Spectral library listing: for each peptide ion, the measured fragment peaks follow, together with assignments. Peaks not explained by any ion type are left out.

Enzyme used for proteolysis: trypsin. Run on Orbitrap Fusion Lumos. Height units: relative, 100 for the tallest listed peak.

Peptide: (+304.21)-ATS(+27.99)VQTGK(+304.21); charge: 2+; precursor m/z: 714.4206
1052.590 62.2 (y(7))
977.523 22.3 (b(7))
951.545 25.2 (y(6))
920.499 57.8 (b(6))
836.518 19.5 (y(5))
819.454 90.7 (b(5))
791.459 20.1 (a(5))
737.446 46.0 (y(4))
720.425 21.8 (y(4)-17)
705.907 24.1 (parent-17(2+))
705.420 28.1 (parent-18(2+))
691.402 57.0 (b(4))
663.403 29.6 (a(4))
609.388 99.7 (y(3))
592.328 49.7 (b(3))
508.342 100.0 (y(2))
477.300 34.2 (b(2))
451.320 39.6 (y(1))
376.252 73.0 (b(1))
348.258 27.8 (a(1))
305.215 28.6 (tag ion)
How sure: good, 90%

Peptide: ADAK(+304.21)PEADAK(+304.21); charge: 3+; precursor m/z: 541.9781
934.516 57.8 (y(6))
837.466 33.6 (y(5))
819.456 12.0 (y(5)-18)
708.422 73.4 (y(4))
690.410 91.3 (b(4))
662.415 44.2 (a(4))
637.383 82.0 (y(3))
619.375 25.3 (y(3)-18)
522.357 95.7 (y(2))
504.346 53.8 (y(2)-18)
467.762 37.8 (y(6)(2+))
458.755 19.3 (b(6)(2+))
451.320 100.0 (y(1))
413.166 20.4 (int PEAD)
305.214 97.8 (tag ion)
298.138 20.6 (int PEA)
227.102 76.0 (int PE)
199.108 34.2 (int PE-28)
187.071 46.3 (b(2))
How sure: firm, 99%